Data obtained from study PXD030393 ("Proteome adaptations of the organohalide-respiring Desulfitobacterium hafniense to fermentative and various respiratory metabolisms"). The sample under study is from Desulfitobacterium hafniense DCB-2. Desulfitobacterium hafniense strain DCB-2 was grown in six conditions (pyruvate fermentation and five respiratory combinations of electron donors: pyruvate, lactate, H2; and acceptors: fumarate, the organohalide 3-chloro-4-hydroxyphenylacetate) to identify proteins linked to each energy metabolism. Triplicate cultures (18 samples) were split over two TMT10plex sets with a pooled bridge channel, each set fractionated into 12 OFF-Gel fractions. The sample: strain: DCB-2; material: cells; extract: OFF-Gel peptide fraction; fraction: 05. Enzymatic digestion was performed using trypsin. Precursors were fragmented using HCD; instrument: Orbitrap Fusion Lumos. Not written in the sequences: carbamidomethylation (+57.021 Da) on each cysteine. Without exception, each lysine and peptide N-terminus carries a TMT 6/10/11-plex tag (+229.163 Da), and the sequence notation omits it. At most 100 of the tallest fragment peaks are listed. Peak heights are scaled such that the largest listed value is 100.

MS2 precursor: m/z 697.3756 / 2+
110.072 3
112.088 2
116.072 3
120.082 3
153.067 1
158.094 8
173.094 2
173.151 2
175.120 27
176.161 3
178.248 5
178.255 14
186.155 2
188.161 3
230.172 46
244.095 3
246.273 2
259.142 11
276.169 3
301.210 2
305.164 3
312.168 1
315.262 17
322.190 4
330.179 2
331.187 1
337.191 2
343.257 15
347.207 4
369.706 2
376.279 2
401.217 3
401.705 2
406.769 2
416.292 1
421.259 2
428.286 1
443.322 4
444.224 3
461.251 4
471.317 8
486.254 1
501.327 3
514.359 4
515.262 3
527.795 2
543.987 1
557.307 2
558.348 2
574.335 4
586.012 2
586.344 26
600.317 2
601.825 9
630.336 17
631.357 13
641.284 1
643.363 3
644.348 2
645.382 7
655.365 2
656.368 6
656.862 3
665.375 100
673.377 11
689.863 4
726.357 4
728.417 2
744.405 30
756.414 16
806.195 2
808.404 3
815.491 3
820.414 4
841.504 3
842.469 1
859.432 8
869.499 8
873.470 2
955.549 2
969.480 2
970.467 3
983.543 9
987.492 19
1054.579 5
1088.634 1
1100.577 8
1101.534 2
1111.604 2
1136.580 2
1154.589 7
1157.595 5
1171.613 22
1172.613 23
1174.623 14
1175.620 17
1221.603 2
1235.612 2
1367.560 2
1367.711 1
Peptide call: IQDSM[Oxidation]LNATR (99%)
Modified residues: oxidation on M5 | Formula: C54[13C]4H101N16[15N]O20S | Calculated monoisotopic mass: 1392.7234 Da | Intensity explained: 60% | Backbone bonds with an ion: 9 of 9 | From protein: Prephenate dehydratase (pheA, B8G013) | Precursor neutral mass: 1392.737 Da | Order not shown by the fragments: none
Annotated peaks:
y1	175.120
y2	276.169
y3	347.207
y4	461.251
y5	574.335
y7	808.404
b1	343.257
b2	471.317
b3	586.344
b4	673.377
b5	820.414
y1-NH3	158.094
y2-NH3	259.142
y3-NH3	330.179
y4-NH3	444.224
y5-NH3	557.307
y7-CH4SO	744.405
y8-CH4SO	859.432
y9-CH4SO	987.492
b4-H2O	655.365
b5-CH4SO	756.414
b6-CH4SO	869.499
b7-CH4SO	983.543
b8-CH4SO	1054.579
b8-H2O	1100.577
a1	315.262
a2	443.322
a3	558.348
a4	645.382
parent-CH4SO^2	665.375
R-NH3 immonium	112.088
intact tag	230.172